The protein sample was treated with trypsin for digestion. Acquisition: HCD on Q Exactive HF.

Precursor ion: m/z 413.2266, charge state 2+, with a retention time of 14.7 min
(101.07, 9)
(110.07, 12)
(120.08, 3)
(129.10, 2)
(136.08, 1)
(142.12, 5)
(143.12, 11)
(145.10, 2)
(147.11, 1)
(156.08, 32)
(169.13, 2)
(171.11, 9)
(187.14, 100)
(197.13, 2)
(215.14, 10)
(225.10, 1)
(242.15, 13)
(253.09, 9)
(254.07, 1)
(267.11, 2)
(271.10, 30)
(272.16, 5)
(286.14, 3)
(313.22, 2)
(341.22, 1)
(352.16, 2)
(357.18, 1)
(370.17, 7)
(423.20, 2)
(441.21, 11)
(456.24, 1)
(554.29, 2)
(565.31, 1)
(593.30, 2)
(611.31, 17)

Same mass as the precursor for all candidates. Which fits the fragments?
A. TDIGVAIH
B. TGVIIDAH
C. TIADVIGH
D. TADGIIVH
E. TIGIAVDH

E. The counts of b and y ions that match are 1 for A, 1 for B, 3 for C, 1 for D and 8 for E.

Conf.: 99%
Ion assignments: 110.07 -> H immonium | 143.12 -> int. IG-28 | 156.08 -> y1 | 171.11 -> int. IG | 187.14 -> a2 | 197.13 -> b2-18 | 215.14 -> b2 | 242.15 -> int. GIA | 253.09 -> y2-18 | 271.10 -> y2 | 272.16 -> b3 | 286.14 -> int. AVD | 341.22 -> int. GIAV | 352.16 -> y3-18 | 370.17 -> y3 | 423.20 -> y4-18 | 441.21 -> y4 | 554.29 -> y5 | 593.30 -> y6-18 | 611.31 -> y6